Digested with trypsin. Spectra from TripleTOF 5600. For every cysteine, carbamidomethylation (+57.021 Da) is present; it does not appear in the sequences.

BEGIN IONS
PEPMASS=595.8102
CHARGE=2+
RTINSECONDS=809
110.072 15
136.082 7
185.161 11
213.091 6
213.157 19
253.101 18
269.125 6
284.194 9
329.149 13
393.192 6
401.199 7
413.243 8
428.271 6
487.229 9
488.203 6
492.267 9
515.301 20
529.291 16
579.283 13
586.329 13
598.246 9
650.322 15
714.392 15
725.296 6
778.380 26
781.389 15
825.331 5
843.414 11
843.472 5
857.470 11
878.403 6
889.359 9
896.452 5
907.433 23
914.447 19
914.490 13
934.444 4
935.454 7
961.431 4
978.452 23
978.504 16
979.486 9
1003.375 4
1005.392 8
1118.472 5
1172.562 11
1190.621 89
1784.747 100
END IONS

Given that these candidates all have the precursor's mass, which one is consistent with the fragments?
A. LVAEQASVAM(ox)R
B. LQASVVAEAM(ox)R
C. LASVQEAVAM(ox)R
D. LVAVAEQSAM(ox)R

It's A: LVAEQASVAM(ox)R. The counts of b and y ions that match are 10 for A, 1 for B, 2 for C and 5 for D.

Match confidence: 0.99
Matched peaks: 393.192: y3, 492.267: y4, 579.283: y5, 650.322: y6, 778.380: y7, 907.433: y8, 978.452: y9, 213.157: b2, 284.194: b3, 413.243: b4, 586.329: y6-CH4SO, 714.392: y7-CH4SO, 843.414: y8-CH4SO, 961.431: y9-NH3, 781.389: b8-NH3, 185.161: a2, 1190.621: p